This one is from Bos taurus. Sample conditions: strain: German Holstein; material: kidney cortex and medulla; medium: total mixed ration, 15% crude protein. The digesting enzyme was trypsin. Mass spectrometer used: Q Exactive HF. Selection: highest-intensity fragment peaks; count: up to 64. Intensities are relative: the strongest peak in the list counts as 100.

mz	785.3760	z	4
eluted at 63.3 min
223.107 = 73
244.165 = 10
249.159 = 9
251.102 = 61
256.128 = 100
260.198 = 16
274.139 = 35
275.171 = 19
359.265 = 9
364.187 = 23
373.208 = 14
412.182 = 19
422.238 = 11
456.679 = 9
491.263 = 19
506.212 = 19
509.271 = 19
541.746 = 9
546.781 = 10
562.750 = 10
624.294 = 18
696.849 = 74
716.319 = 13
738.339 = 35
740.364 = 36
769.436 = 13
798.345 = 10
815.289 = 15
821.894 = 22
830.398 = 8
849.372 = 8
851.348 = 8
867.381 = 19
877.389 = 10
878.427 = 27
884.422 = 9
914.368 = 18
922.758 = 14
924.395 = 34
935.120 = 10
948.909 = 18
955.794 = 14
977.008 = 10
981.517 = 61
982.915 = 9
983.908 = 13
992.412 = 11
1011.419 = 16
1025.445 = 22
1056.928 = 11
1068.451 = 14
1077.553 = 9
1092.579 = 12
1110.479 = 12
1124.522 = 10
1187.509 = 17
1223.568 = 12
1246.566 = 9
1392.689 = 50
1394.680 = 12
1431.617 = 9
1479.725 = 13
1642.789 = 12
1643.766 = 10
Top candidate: SSVVDDM[Oxidation]VHSNPVLYSPGEQPDHC[Propionamide]VVIK (90%)
Modifications: oxidation on M7 and propionamide on C24 | Monoisotopic mass: 3137.4798 Da | Precursor error: -1.6 ppm | Intensity explained: 60% | Cleavages seen: 13 of 27 | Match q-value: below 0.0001 | Source protein: Inositol-3-phosphate synthase 1 (ISYNA1, Q2NL29) | Location: 357-384 | Species: Bos taurus | Residues whose order the peaks leave open: S1-V3, D6-V8, H9-N11, P12-V13, P17-Q20, P21-D22, H23-V25, I27-K28
Matched peaks: int YS-CO at 223.107, int YS at 251.102, b3-H2O at 256.128, y2 at 260.198, b3 at 274.139, y3 at 359.265, int LYS at 364.187, b4 at 373.208, int PGEQ at 412.182, y8 2+ at 491.263, y9-NH3 2+ at 546.781, y12 2+ at 696.849, y13 2+ at 740.364, y6 at 769.436, y14 2+ at 821.894, b15 2+ at 830.398, b8 at 849.372, y15 2+ at 878.427, y23 3+ at 884.422, y24 3+ at 922.758, y25 3+ at 955.794, y8 at 981.517, b11 at 1187.509, y12 at 1392.689, b26-NH3 2+ at 1431.617, y13 at 1479.725, y14 at 1642.789